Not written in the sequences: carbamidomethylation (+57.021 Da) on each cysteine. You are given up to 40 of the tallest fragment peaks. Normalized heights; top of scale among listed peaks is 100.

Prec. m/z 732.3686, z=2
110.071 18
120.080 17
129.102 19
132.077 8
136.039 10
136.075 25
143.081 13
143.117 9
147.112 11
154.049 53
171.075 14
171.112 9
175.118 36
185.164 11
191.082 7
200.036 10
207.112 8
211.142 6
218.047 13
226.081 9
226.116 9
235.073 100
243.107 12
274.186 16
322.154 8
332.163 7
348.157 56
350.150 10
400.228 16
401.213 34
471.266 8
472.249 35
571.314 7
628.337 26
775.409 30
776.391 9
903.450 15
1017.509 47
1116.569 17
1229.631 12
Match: SM[+15.9949]LVNQFGVAPQ[+0.9840]R
Estimated confidence: 0.95
Runners-up: nothing close
Mods: oxidation on M2 and deamidation on Q12
Share of listed intensity explained: 60%
Backbone bonds with an ion: 10 of 12
Marked peaks:
175.118: y1
401.213: y3
472.249: y4
571.314: y5
628.337: y6
775.409: y7
903.450: y8
1017.509: y9
1116.569: y10
235.073: b2
348.157: b3
171.075: b2-CH4SO
143.117: internal VA-CO
171.112: internal VA
243.107: internal NQ
120.080: immonium F

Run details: Proteins were digested with trypsin. The fragmentation method was HCD, and the measurements were made on Q Exactive.